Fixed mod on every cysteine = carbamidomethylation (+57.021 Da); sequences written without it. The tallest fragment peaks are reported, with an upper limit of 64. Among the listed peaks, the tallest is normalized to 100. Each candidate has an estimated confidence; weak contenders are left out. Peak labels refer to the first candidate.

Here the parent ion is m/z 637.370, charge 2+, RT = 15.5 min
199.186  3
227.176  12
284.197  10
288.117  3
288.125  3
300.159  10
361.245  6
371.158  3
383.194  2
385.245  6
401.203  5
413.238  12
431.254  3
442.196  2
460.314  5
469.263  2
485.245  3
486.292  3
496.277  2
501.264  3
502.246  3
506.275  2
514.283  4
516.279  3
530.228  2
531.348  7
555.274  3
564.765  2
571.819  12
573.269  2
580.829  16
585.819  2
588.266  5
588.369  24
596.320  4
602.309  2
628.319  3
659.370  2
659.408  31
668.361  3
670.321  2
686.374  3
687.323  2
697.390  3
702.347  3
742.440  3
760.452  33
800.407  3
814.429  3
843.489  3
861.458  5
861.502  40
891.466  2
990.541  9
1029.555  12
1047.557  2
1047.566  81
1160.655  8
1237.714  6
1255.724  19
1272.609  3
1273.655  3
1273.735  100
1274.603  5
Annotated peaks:
227.176 → b2
284.197 → b3
288.117 → int. GET
361.245 → y3
385.245 → a4
401.203 → int. LGET
413.238 → b4
431.254 → y9^2
460.314 → y4
486.292 → a5
496.277 → b5-H2O
514.283 → b5
531.348 → y5
571.819 → y12-H2O^2
580.829 → y12^2
588.369 → y6
659.408 → y7
668.361 → b7-H2O
686.374 → b7
742.440 → y8-H2O
760.452 → y8
814.429 → b9
843.489 → y9-H2O
861.502 → y9
990.541 → y10
1029.555 → y11-H2O
1047.566 → y11
1160.655 → y12
1273.735 → p
Putative peptide: ILGETTAGAVTLK (confident)
Mods: none | Elemental formula: C56H100N14O19 | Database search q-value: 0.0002 | Protein: Outer membrane autotransporter barrel domain protein (Amuc_0687, B2UPY9) | Position in protein: 275-287 | Protein's organism: Akkermansia muciniphila | Specificity: one end was not made by the enzyme

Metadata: Source species: Akkermansia muciniphila ATCC BAA-835. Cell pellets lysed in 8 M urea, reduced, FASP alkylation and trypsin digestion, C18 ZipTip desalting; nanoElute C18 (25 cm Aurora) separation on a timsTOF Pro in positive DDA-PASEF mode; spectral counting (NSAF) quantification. The sample: strain: ATCC BAA-835; treatment: monoculture; medium: BHI base medium; material: cell pellet; time: 24 h. The enzyme used for digestion was trypsin. Which instrument? timsTOF Pro.